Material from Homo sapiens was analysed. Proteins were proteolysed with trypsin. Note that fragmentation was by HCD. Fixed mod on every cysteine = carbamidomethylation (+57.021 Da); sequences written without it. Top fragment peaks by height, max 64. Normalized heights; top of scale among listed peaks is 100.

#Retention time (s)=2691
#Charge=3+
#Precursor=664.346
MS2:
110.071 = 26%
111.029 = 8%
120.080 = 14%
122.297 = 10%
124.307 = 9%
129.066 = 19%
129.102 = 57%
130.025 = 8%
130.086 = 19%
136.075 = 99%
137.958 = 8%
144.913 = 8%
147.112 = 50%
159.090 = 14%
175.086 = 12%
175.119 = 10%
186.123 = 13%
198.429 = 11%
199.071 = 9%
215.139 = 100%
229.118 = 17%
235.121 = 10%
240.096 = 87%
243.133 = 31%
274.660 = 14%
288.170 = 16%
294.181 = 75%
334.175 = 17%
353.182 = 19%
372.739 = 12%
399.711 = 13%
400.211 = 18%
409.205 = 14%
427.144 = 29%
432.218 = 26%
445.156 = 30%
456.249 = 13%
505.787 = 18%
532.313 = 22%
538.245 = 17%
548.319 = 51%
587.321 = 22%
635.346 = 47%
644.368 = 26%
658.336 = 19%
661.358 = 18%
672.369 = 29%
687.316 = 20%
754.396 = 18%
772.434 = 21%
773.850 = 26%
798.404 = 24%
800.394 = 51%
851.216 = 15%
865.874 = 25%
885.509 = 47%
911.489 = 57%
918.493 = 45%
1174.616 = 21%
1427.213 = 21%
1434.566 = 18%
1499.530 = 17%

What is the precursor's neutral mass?
Neutral mass: 1990.016 Da; formula: (m/z − 1.00728) × 3.

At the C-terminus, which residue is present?
Lysine, symbol K.

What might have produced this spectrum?
#1 QQLDYGIYVIHQ(+0.98)AEGKK (near certain)

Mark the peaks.
ion	m/z
Imm-H	110.071
y1-H2O	129.102
y1-NH3	130.086
Imm-Y	136.075
y1	147.112
b2-NH3	240.096
internal YGI	334.175
b3-NH3	353.182
y7^2	399.711
y8^2	456.249
y9^2	505.787
y5	532.313
y10^2	587.321
y11-NH3^2	635.346
p-H2O^3	658.336
y6	661.358
y12^2	672.369
b6-H2O	687.316
y7	798.404
b7-H2O	800.394
y8	911.489

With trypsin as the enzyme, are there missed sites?
1 skipped, after K16.

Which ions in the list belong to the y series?
y1, y5, y6, y7, y8, y9, y10 and y12.